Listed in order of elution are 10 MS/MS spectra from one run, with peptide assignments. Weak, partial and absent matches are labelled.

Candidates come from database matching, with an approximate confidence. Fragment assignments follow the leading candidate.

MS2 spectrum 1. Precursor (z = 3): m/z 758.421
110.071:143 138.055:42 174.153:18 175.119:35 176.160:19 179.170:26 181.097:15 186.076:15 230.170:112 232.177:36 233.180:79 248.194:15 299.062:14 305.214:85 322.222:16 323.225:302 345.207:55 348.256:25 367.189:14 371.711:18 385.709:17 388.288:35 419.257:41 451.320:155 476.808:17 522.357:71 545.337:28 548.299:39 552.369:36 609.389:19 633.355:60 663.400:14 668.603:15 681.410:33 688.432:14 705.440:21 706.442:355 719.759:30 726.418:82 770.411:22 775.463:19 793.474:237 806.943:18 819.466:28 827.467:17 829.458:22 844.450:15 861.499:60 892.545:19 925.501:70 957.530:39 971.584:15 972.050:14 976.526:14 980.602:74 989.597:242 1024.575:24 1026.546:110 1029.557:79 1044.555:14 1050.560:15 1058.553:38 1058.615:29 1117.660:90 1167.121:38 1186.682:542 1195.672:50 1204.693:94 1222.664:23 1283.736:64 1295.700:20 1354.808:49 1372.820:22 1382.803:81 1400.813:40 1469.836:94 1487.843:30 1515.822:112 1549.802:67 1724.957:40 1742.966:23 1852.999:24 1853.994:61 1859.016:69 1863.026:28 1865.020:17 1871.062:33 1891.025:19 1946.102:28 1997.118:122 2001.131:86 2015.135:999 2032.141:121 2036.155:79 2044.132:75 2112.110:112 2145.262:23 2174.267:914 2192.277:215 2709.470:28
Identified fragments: 451.320 y1, 522.357 y2, 609.389 y3, 706.442 y4, 793.474 y5, 892.545 y6, 989.597 y7, 419.257 b1, 548.299 b2, 980.602 b3, 1117.660 b4, 688.432 y4-18, 345.207 y4-17(2+), 775.463 y5-18, 971.584 y7-18, 1058.615 y8-98, 1195.672 y9-98, 1186.682 b5-98, 1283.736 b6-98, 1382.803 b7-98, 1469.836 b8-98, 1549.802 b8-18, 827.467 b10-98(2+), 1724.957 b11-98, 110.071 imm(H), 305.214 intact tag
Candidate peptides: {"(+304.21)-NEK(+304.21)HS(+79.97)PVSPSAK(+304.21)": "very strong"}

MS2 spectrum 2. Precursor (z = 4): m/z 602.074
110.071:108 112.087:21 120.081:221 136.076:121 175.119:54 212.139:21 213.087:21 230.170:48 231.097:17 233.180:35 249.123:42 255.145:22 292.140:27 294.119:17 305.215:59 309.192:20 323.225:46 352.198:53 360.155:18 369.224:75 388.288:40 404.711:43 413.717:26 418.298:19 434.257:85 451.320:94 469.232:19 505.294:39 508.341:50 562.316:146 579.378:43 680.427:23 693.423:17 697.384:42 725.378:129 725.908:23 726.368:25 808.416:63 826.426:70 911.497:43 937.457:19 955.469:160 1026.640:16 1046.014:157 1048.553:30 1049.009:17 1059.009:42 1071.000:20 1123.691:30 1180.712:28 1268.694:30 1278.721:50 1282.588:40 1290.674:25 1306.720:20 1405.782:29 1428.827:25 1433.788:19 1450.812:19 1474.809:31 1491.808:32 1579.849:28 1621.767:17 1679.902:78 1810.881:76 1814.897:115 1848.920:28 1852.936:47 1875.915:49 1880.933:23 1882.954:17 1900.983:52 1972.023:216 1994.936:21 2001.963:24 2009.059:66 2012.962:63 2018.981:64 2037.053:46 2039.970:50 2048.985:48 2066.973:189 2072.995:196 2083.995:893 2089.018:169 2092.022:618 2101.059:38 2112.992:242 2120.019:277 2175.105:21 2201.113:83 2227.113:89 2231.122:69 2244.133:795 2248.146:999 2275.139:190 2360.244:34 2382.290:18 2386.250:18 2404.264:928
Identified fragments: nothing assigned
Candidate peptides: no confident match

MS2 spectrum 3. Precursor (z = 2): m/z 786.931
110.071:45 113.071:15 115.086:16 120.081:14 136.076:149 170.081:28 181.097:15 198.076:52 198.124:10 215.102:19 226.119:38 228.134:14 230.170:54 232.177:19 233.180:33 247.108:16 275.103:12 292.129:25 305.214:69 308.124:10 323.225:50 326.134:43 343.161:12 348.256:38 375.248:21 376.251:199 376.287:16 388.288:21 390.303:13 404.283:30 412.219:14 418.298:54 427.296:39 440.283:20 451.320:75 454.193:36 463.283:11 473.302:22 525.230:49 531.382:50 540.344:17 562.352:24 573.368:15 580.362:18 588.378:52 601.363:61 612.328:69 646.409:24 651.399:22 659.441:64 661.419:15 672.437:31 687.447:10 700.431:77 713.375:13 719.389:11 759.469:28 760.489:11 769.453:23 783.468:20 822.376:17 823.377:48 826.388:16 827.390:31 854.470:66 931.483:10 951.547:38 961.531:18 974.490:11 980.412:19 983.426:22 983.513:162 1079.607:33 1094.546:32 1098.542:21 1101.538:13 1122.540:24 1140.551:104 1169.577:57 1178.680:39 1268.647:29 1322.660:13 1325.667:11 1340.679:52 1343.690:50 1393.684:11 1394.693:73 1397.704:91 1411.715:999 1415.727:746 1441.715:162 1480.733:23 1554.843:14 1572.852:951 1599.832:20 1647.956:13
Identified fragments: 451.320 y1, 961.531 y5, 1098.542 y6, 1169.577 y7, 404.283 b1, 612.328 b3, 1122.540 b7, 376.287 a1, 1094.546 a7, 1572.852 precursor, 120.081 imm(F), 136.076 imm(Y), 305.214 intact tag
Candidate peptides: {"(+304.21)-VADEAFYK(+304.21) and a sodium ion in place of a proton (+21.982 Da), position not fixed by the fragments": "very weak"}

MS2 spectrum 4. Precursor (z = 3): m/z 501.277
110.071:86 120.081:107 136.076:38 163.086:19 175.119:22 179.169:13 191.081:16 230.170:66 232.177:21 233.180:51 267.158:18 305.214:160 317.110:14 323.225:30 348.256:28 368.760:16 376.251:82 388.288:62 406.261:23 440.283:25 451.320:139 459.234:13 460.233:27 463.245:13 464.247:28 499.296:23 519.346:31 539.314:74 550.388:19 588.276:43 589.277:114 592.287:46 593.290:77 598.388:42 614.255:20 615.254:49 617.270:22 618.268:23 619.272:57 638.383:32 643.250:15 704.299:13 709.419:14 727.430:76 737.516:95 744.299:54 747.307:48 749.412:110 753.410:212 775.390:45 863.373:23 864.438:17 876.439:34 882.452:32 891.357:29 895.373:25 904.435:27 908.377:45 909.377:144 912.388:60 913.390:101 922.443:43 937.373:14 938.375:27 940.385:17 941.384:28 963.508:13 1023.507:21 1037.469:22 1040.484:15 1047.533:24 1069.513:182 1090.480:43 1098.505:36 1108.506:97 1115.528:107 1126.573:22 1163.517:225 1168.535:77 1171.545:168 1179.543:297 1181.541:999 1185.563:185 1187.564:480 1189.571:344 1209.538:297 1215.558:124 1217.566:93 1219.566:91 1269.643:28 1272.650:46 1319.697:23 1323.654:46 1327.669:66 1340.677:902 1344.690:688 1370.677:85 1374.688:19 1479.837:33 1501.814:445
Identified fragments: 451.320 y1, 598.388 y2, 749.412 y3, 864.438 y4, 963.508 y5, 1126.573 y6, 376.251 b1, 539.314 b2, 638.383 b3, 753.410 b4, 904.435 b5, 348.256 a1, 876.439 a5, 1501.814 precursor, 120.081 imm(F), 136.076 imm(Y), 305.214 intact tag
Candidate peptides: {"(+304.21)-AYVDEFK(+304.21) + a sodium ion in place of a proton (+21.982 Da) (site open)": "weak"}

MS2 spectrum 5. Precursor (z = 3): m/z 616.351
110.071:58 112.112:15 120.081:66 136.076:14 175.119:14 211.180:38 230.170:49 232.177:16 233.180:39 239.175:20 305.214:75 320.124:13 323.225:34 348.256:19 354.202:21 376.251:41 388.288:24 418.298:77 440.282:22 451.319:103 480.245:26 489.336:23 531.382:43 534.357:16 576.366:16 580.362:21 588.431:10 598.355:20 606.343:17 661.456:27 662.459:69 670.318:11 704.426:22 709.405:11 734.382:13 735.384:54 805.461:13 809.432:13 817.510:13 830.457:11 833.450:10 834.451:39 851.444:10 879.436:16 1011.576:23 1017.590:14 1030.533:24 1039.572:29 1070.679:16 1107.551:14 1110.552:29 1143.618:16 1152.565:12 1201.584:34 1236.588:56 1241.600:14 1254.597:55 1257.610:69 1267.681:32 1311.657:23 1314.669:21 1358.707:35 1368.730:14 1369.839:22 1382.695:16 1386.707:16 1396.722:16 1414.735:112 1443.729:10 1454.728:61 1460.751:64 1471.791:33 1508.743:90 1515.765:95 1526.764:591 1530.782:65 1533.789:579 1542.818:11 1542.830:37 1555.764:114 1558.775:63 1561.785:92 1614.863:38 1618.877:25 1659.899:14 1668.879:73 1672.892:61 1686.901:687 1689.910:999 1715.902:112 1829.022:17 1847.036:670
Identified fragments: 451.319 y1, 580.362 y2, 709.405 y3, 1030.533 y6, 1143.618 y7, 1358.707 y9, 1471.791 y10, 376.251 b1, 489.336 b2, 576.366 b3, 704.426 b4, 817.510 b5, 1039.572 b7, 1267.681 b9, 1396.722 b10, 348.256 a1, 1011.576 a7, 1368.730 a10, 1847.036 precursor, 305.214 intact tag
Candidate peptides: {"(+304.21)-ALSQLAEVEEK(+304.21) with a sodium ion in place of a proton (+21.982 Da) (unlocalised)": "weak"}

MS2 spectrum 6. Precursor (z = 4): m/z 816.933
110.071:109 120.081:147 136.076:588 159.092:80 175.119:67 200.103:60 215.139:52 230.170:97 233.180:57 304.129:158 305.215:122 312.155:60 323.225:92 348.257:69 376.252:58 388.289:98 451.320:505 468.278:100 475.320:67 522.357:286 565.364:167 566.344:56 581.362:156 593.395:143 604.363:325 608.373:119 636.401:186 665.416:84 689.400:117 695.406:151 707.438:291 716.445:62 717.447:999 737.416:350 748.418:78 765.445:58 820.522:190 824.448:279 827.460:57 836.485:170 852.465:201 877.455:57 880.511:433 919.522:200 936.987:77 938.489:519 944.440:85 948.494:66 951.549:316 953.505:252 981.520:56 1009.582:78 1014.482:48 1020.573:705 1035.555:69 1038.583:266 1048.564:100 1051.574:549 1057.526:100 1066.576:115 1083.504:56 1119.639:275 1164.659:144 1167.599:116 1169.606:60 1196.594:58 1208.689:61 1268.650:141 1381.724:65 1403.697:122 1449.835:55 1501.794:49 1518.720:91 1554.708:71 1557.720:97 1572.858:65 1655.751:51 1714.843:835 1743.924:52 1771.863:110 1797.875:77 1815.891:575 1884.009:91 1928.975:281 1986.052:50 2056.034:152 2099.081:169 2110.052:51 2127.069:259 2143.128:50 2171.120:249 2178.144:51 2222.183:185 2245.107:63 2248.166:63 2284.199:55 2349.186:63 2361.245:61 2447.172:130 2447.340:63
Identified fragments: 451.320 y1, 565.364 y2, 636.401 y3, 765.445 y4, 981.520 y6, 1381.724 y10, 1518.720 y11, 1714.843 y13, 1815.891 y14, 1928.975 y15, 376.252 b1, 475.320 b2, 604.363 b3, 717.447 b4, 880.511 b5, 951.549 b6, 1038.583 b7, 1208.689 b9, 1449.835 b11, 1884.009 b15, 2171.120 b18, 2284.199 b19, 748.418 y4-17, 1797.875 y14-18, 2110.052 y17-18, 1020.573 b7-18, 1119.639 b8-18, 348.257 a1, 2143.128 a18, 200.103 internal-AQ, 215.139 internal-LT, 136.076 imm(Y), 305.215 intact tag
Candidate peptides: {"(+304.21)-AVEIYASVAQLTPVDSEALESEANK(+304.21) with a sodium ion in place of a proton (+21.982 Da) (unlocalised)": "strong"}

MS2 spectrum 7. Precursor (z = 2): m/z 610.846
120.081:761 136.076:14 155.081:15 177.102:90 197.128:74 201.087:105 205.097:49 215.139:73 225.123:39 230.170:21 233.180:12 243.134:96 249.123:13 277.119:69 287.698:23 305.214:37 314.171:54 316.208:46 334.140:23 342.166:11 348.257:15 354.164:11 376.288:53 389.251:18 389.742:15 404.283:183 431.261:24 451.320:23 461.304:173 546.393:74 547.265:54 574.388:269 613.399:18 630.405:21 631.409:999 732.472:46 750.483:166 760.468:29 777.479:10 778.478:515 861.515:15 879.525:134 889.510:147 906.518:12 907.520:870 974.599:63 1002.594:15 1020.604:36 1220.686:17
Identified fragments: 201.087 y2, 314.171 y3, 404.283 b1, 461.304 b2, 574.388 b3, 631.409 b4, 778.478 b5, 907.520 b6, 1020.604 b7, 613.399 b4-18, 760.468 b5-18, 889.510 b6-18, 1002.594 b7-18, 376.288 a1, 546.393 a3, 750.483 a5, 879.525 a6, 1220.686 precursor, 177.102 internal-GF-28, 197.128 internal-LE(-18.01)-28, 205.097 internal-GF, 215.139 internal-EL-28, 225.123 internal-LE(-18.01), 243.134 internal-EL, 249.123 internal-FE-28, 277.119 internal-FE, 334.140 internal-GFE, 354.164 internal-ELE(-18.01), 120.081 imm(F), 305.214 intact tag
Candidate peptides: {"(+304.21)-VGLGFELE(-18.01)A": "strong"}

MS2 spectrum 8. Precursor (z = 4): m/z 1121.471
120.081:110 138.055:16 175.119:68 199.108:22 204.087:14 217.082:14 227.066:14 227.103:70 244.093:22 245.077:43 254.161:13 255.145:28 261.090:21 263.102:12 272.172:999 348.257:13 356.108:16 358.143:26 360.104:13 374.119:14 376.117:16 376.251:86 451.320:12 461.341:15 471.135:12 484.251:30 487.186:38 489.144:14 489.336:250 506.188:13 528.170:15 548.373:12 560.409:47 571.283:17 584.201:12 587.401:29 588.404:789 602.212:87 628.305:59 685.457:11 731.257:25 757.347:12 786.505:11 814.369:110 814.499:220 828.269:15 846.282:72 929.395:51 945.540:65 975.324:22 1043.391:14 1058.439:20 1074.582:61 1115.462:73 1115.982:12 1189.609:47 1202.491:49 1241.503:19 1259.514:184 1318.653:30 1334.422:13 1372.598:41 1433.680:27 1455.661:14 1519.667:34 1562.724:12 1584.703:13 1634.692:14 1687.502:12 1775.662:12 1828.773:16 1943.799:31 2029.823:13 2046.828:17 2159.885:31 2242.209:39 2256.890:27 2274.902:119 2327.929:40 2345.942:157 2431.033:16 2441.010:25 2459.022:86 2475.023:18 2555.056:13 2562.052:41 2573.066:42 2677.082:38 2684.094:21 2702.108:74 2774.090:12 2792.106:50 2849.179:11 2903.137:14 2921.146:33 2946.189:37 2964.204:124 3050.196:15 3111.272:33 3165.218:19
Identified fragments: 175.119 y1, 272.172 y2, 484.251 y4, 571.283 y5, 628.305 y6, 757.347 y7, 814.369 y8, 929.395 y9, 1058.439 y10, 1115.462 y11, 1202.491 y12, 1259.514 y13, 1372.598 y14, 1519.667 y15, 1634.692 y16, 2475.023 y23, 2562.052 y24, 2677.082 y25, 2792.106 y26, 2921.146 y27, 3050.196 y28, 3165.218 y29, 376.251 b1, 489.336 b2, 588.404 b3, 685.457 b4, 814.499 b5, 945.540 b6, 1074.582 b7, 1189.609 b8, 1318.653 b9, 1433.680 b10, 1562.724 b11, 2274.902 b17, 2345.942 b18, 2459.022 b19, 2573.066 b20, 2702.108 b21, 2849.179 b22, 2964.204 b23, 3111.272 b24, 254.161 y2-18, 255.145 y2-17, 1241.503 y13-18, 2774.090 y26-18, 2903.137 y27-18, 2256.890 b17-18, 2327.929 b18-18, 2441.010 b19-18, 2555.056 b20-18, 2684.094 b21-18, 2946.189 b23-18, 348.257 a1, 461.341 a2, 560.409 a3, 786.505 a5, 2431.033 a19, 199.108 internal-PE-28, 217.082 internal-SE, 227.066 internal-ED-18, 227.103 internal-PE, 244.093 internal-NE, 245.077 internal-ED, 261.090 internal-EM, 263.102 internal-FD, 356.108 internal-EDE-18, 358.143 internal-PEM, 360.104 internal-DED, 374.119 internal-EDE, 376.117 internal-MED, 487.186 internal-PEME, 489.144 internal-EDED, 506.188 internal-NEFD, 602.212 internal-PEMED, 731.257 internal-PEMEDE, 120.081 imm(F)
Candidate peptides: {"(+304.21)-ALVPEMEDEDEEDDSEDAINEFDFLGSGEDGEGSPDPR with a sodium ion in place of a proton (+21.982 Da) (unlocalised)": "strong"}

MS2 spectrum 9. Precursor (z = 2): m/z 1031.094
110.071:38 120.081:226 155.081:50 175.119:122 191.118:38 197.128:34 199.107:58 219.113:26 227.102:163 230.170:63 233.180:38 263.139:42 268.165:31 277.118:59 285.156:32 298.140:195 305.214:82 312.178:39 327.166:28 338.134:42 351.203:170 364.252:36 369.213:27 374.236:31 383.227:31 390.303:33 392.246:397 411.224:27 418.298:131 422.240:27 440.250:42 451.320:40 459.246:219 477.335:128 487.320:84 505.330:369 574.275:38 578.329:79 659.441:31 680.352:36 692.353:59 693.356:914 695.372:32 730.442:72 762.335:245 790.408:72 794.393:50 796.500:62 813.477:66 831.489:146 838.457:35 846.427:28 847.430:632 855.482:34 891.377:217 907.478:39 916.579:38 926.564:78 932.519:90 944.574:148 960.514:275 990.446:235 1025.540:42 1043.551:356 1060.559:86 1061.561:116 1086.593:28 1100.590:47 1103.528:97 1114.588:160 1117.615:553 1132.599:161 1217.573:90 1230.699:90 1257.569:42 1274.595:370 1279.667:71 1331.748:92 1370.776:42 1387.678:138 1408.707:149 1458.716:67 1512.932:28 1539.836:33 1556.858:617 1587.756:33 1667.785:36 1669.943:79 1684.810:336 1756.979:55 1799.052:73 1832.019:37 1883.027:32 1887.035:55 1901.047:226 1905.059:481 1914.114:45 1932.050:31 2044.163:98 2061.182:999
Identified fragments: 263.139 y2, 680.352 y5, 794.393 y6, 907.478 y7, 1117.615 y9, 1230.699 y10, 1331.748 y11, 1556.858 y13, 1669.943 y14, 392.246 b1, 505.330 b2, 730.442 b4, 831.489 b5, 944.574 b6, 1799.052 b13, 1100.590 y9-17, 1539.836 y13-17, 487.320 b2-18, 813.477 b5-18, 926.564 b6-18, 364.252 a1, 477.335 a2, 916.579 a6, 2061.182 precursor, 327.166 internal-PQT, 440.250 internal-LPQT, 120.081 imm(F), 305.214 intact tag
Candidate peptides: {"(+304.21)-SLPQTIPLLNFNRPF": "very strong"}
Cleavage: one end was not made by the enzyme

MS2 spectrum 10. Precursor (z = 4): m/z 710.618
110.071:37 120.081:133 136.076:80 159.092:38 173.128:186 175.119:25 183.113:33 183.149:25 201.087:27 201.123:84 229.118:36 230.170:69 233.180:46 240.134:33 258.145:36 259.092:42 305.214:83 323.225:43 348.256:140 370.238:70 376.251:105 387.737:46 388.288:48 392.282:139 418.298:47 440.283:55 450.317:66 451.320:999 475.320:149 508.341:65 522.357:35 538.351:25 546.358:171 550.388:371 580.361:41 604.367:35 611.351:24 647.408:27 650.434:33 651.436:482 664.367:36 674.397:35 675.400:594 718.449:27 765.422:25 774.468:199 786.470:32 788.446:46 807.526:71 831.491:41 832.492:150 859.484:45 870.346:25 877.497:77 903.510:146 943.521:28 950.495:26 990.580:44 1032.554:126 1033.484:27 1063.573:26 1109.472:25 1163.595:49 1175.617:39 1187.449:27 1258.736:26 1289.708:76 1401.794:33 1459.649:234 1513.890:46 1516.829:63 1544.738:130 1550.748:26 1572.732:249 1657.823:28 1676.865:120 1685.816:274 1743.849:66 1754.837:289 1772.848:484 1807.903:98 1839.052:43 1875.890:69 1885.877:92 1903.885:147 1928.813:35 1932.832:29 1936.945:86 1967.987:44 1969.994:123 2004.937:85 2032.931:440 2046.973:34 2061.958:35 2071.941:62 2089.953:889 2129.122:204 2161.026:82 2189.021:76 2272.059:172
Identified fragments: nothing assigned
Candidate peptides: unidentified

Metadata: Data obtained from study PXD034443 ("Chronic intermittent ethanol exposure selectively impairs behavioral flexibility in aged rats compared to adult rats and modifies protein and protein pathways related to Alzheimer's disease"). The sample under study is from Rattus norvegicus. Sample conditions: material: hippocampus; time: aged (70 weeks old at start); tmt mix: ethanol gavage and water gavage rats; fraction: 24. Digestion was done with trypsin. Acquisition was done on Q Exactive HF.